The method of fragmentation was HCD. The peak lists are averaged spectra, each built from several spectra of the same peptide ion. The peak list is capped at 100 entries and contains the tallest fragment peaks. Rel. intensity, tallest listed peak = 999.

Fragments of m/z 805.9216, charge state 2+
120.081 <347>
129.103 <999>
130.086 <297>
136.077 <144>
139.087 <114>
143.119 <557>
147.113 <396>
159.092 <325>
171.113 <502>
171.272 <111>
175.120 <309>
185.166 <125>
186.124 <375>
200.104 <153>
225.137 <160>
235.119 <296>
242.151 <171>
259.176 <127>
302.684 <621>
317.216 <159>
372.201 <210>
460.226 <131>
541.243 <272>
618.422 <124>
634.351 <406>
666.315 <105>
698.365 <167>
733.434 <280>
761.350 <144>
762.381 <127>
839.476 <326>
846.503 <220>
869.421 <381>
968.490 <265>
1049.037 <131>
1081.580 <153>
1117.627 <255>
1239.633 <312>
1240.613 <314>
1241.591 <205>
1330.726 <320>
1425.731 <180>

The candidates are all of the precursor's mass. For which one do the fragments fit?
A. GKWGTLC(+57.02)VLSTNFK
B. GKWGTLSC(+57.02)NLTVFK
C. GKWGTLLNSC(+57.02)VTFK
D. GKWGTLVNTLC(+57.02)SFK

D (GKWGTLVNTLC(+57.02)SFK). The b and y ion matches total 7 for A, 7 for B, 7 for C and 9 for D.

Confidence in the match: confident
Assignments: 120.081 = immonium F; 129.103 = y(1)-18; 130.086 = y(1)-17; 147.113 = y(1); 159.092 = immonium W; 186.124 = b(2); 372.201 = b(3); 541.243 = y(4); 869.421 = y(7); 968.490 = y(8); 1081.580 = y(9); 1239.633 = y(11); 1425.731 = y(12)